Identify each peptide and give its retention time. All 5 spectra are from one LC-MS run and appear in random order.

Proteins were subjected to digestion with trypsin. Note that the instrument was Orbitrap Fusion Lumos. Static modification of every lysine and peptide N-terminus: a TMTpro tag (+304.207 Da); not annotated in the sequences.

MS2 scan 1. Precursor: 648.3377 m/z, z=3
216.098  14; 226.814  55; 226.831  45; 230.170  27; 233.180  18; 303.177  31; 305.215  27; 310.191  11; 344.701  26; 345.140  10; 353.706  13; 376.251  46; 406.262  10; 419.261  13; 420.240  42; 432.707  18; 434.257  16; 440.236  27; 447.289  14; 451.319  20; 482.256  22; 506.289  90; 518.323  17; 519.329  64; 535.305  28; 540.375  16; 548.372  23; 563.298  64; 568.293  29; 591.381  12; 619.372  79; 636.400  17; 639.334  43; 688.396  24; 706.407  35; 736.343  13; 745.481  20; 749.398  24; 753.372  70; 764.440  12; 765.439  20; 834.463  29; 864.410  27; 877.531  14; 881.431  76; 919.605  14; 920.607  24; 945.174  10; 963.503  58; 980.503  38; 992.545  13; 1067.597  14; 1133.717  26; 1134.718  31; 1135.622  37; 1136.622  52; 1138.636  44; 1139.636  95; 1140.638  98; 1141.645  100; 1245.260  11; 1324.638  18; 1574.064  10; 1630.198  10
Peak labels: 303.177 is y2, 305.215 is tag ion, 345.140 is int. SQE, 419.261 is b1, 432.707 is y7-NH3²⁺, 440.236 is y3, 506.289 is b2, 568.293 is y4, 591.381 is a3, 619.372 is b3, 639.334 is y5, 688.396 is b4-H2O, 706.407 is b4, 736.343 is y6-NH3, 753.372 is y6, 834.463 is b5, 864.410 is y7-NH3, 881.431 is y7, 963.503 is b6, 980.503 is y8, 1324.638 is y11
Top hit: NSLSQEVQNAQHQR
Conf.: very strong
Elution time: 42.2 minutes

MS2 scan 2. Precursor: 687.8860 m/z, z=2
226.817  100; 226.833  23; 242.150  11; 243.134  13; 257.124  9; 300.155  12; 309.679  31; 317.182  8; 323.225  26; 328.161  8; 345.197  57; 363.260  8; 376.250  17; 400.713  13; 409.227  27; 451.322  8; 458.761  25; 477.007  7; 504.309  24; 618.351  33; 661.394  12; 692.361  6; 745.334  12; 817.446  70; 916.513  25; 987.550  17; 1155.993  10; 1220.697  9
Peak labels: 242.150 is y2-H2O, 243.134 is y2-NH3, 257.124 is int. AGQ, 300.155 is y3-NH3, 317.182 is y3, 328.161 is int. AAGQ, 376.250 is b1, 504.309 is b2, 618.351 is b3, 817.446 is b5, 916.513 is b6, 987.550 is b7
Top hit: AQNAQVAAGQL
Conf.: very strong
Elution time: 51.1 minutes

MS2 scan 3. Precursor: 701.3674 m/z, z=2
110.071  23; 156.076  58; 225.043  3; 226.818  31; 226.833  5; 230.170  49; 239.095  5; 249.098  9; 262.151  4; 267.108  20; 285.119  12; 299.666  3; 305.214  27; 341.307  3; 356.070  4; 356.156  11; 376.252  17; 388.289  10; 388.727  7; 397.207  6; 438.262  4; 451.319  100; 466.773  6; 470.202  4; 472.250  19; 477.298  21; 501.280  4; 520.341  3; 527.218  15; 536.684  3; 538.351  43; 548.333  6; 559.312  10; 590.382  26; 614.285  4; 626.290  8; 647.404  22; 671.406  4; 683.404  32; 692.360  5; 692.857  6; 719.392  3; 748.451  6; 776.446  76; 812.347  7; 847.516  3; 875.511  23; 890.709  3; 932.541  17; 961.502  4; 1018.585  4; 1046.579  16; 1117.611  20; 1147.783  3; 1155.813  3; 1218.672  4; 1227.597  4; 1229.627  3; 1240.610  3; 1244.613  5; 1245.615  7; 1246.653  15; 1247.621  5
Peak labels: 110.071 is imm. H, 156.076 is y1, 267.108 is y2-H2O, 285.119 is y2, 305.214 is tag ion, 356.156 is y3, 376.252 is b1, 470.202 is y4, 477.298 is b2, 527.218 is y5, 590.382 is b3, 626.290 is y6, 647.404 is b4, 692.360 is prec-H2O²⁺, 692.857 is prec-NH3²⁺, 748.451 is a5, 776.446 is b5, 812.347 is y8, 847.516 is a6, 875.511 is b6, 932.541 is b7, 1018.585 is a8, 1046.579 is b8, 1117.611 is b9, 1229.627 is b10-NH3, 1246.653 is b10
Top hit: ATLGEVGNAEH
Conf.: very strong
Elution time: 45.0 minutes

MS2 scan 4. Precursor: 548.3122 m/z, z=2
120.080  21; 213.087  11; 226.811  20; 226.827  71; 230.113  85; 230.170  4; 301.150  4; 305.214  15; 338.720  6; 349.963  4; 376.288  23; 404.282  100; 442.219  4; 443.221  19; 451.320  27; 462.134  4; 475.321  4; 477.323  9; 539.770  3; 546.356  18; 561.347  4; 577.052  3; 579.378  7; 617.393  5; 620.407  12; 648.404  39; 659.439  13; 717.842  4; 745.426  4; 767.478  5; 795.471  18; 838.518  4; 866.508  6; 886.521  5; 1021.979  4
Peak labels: 120.080 is imm. F, 213.087 is y2-NH3, 230.113 is y2, 301.150 is y3, 305.214 is tag ion, 376.288 is a1, 404.282 is b1, 620.407 is a3, 648.404 is b3, 767.478 is a4, 795.471 is b4, 838.518 is a5, 866.508 is b5
Top hit: VPFFAPN
Conf.: strong
Elution time: 84.2 minutes

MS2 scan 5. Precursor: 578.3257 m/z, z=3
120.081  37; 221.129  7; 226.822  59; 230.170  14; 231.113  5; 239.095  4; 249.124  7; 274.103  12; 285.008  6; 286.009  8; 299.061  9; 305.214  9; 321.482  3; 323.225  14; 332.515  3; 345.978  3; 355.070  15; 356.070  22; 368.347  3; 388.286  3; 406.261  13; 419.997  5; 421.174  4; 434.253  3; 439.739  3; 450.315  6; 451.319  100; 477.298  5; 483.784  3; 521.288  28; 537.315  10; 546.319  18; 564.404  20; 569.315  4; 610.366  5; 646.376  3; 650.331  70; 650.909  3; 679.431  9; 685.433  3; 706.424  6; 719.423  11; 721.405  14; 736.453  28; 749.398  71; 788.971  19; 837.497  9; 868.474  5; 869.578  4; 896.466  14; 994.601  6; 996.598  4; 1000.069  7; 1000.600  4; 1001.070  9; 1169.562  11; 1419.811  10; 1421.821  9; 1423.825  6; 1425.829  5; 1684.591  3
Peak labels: 120.081 is imm. F, 221.129 is int. FT-CO, 231.113 is int. FT-H2O, 249.124 is int. FT, 274.103 is int. TGD, 305.214 is tag ion, 406.261 is b1, 421.174 is int. FTGD, 451.319 is y1, 483.784 is y6-H2O²⁺, 521.288 is b2, 564.404 is y2, 650.331 is b3, 679.431 is y3, 719.423 is y4-NH3, 721.405 is a4, 736.453 is y4, 749.398 is b4, 837.497 is y5, 868.474 is a5, 896.466 is b5, 1169.562 is b8
Top hit: TN(deam)EVFTGDIK
Conf.: very strong
Elution time: 64.1 minutes